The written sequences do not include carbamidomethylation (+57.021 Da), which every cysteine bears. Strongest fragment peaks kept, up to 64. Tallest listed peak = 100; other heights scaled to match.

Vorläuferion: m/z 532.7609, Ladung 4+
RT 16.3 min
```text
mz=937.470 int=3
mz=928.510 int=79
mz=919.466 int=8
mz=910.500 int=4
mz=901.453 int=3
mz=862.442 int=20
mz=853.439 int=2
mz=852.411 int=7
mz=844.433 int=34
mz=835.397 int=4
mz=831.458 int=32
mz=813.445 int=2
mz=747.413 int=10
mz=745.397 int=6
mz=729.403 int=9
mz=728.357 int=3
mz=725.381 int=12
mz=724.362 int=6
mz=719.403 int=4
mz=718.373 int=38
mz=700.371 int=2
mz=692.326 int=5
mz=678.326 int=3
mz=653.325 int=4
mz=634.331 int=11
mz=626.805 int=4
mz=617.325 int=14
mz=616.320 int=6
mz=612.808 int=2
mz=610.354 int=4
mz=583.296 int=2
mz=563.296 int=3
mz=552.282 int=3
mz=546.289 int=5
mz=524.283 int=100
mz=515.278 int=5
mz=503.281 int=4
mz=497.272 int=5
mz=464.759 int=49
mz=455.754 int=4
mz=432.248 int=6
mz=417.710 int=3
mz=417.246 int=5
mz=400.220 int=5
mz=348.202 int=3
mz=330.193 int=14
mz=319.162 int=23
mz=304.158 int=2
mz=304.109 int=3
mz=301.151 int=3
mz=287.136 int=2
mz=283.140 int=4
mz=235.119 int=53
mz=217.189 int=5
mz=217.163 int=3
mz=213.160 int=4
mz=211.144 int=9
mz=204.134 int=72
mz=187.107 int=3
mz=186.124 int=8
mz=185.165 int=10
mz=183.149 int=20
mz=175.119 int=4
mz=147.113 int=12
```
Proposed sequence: LREHSEREQSMQAELER 90%
PTMs: none | Error: +0.8 ppm | Explained intensity: 6% | Species: Bos taurus | Observed mass: 2127.014 Da
Annotated peaks: y1 = 175.12; y3 = 417.25; y4 = 546.29; y5 = 617.33; b10^2 = 626.81; b11^2 = 692.33; y2-17 = 287.14; y3-17 = 400.22; y6-17 = 728.36
Probably co-isolated: HPITNAIDGK, charge 2, m/z 533.29; its peaks: y1 = 147.11; y2 = 204.13; b2 = 235.12; y3 = 319.16; b3 = 348.20; y4 = 432.25; y5 = 503.28; b5 = 563.30; b6 = 634.33; y7 = 718.37; b7 = 747.41; y8 = 831.46; b8 = 862.44; b9 = 919.47; y9 = 928.51

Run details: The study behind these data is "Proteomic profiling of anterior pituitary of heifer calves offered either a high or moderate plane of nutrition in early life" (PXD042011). Source species: Bos taurus. Conditions of this sample: material: anterior pituitary; time: 21 weeks of age. Proteins were subjected to digestion with trypsin. Precursors were fragmented using HCD; instrument: Q Exactive HF.